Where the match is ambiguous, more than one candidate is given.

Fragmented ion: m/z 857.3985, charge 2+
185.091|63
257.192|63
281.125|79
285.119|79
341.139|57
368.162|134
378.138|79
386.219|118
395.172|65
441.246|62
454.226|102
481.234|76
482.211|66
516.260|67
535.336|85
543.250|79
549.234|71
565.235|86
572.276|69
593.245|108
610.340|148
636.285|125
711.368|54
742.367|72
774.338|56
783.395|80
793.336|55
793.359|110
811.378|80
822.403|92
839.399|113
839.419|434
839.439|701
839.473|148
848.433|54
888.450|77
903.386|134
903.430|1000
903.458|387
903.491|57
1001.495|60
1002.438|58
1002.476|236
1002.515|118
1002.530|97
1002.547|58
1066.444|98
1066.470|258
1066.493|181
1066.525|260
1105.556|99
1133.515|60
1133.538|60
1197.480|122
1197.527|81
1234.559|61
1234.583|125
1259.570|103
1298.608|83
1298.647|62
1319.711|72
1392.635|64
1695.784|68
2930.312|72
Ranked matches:
  LSGGTTMYPGIADRM[Oxidation]Q (confidence 0.90)
PTMs: oxidation on M15
Molecular formula: C71H116N20O25S2
Monoisotopic mass: 1712.7862 Da
Backbone bonds with an ion: 6 of 15
Precursor neutral mass: 1712.782 Da
Annotated peaks:
185.091|63 (none)
257.192|63 (none)
281.125|79 (none)
285.119|79 (none)
341.139|57 (none)
368.162|134 (none)
378.138|79 (none)
386.219|118 (none)
395.172|65 (none)
441.246|62 (none)
454.226|102 (int PGIAD)
481.234|76 (none)
482.211|66 (none)
516.260|67 (none)
535.336|85 (none)
543.250|79 (none)
549.234|71 (none)
565.235|86 (y4)
572.276|69 (y5-CH4SO)
593.245|108 (none)
610.340|148 (none)
636.285|125 (y5)
711.368|54 (none)
742.367|72 (none)
774.338|56 (none)
783.395|80 (none)
793.336|55 (none)
793.359|110 (b8-H2O)
811.378|80 (b8)
822.403|92 (none)
839.399|113 (none)
839.419|434 (none)
839.439|701 (none)
839.473|148 (none)
848.433|54 (none)
888.450|77 (none)
903.386|134 (none)
903.430|1000 (y8)
903.458|387 (none)
903.491|57 (none)
1001.495|60 (none)
1002.438|58 (none)
1002.476|236 (none)
1002.515|118 (none)
1002.530|97 (none)
1002.547|58 (none)
1066.444|98 (none)
1066.470|258 (none)
1066.493|181 (y9)
1066.525|260 (none)
1105.556|99 (none)
1133.515|60 (none)
1133.538|60 (y10-CH4SO)
1197.480|122 (none)
1197.527|81 (y10)
1234.559|61 (none)
1234.583|125 (y11-CH4SO)
1259.570|103 (none)
1298.608|83 (y11)
1298.647|62 (none)
1319.711|72 (none)
1392.635|64 (none)
1695.784|68 (none)
2930.312|72 (none)

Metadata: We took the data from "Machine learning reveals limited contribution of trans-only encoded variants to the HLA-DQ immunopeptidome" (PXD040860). The sample originates from Homo sapiens. The sample: run type: fraction series; strain: IHW09052; material: HLA-homozygous B lymphoblastoid cells; medium: RPMI with 15% fetal bovine serum and sodium pyruvate; extract: HLA-DQ-bound peptides (SPVL3 antibody affinity eluate); fraction: RP-HPLC fraction 21. Undigested sample; no protease applied. The mass spectrometer was TripleTOF 5600.